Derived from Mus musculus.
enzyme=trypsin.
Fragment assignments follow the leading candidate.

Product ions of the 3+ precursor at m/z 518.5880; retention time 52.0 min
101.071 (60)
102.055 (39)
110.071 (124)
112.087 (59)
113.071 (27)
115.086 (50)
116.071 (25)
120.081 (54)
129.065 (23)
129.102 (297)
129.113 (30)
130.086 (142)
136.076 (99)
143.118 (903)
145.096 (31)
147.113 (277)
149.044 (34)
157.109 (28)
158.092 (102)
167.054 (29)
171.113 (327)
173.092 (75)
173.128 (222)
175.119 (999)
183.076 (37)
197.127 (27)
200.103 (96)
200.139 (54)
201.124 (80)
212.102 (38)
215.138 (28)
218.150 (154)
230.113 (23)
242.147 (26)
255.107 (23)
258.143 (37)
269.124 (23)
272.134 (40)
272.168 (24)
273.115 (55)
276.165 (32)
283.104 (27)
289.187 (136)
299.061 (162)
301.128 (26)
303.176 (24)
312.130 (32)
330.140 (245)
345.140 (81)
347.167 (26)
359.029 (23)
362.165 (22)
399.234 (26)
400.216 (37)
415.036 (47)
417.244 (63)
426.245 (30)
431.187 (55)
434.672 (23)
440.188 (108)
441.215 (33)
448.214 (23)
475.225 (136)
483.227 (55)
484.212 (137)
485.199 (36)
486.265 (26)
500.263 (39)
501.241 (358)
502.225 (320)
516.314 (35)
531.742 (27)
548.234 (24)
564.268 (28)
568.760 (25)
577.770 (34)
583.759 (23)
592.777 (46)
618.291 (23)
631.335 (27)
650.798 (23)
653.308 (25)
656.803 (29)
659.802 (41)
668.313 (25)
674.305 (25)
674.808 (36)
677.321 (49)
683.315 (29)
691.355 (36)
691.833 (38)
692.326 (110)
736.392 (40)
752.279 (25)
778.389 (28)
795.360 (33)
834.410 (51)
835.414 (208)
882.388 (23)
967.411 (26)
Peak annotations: a2 143.12, b2 171.11, y1-H2O 129.10, y1 147.11, y2 218.15, y1-NH3 130.09, y3 289.19, y14^2 692.33, y2-NH3 201.12, y4 417.24, immonium Q 101.07, y2-H2O 200.14, y12^2 592.78, y4-NH3 400.22, y5 516.31, y8-H2O 795.36, y3^2 145.10, y14-H2O^2 683.32, y13^2 656.80, y11^2 564.27, b3 242.15, y4-H2O 399.23, y9-H2O 882.39
Sequence: AVAQGNLSSADVQAAK plus an aluminium ion in place of three protons (+23.958 Da), site not determined (confidence 90%)
Source protein: Cytochrome b-c1 complex subunit 2, mitochondrial (Uqcrc2, Q9DB77)
Residues: 360-375
Taxon: Mus musculus
Precursor neutral mass: 1552.742 Da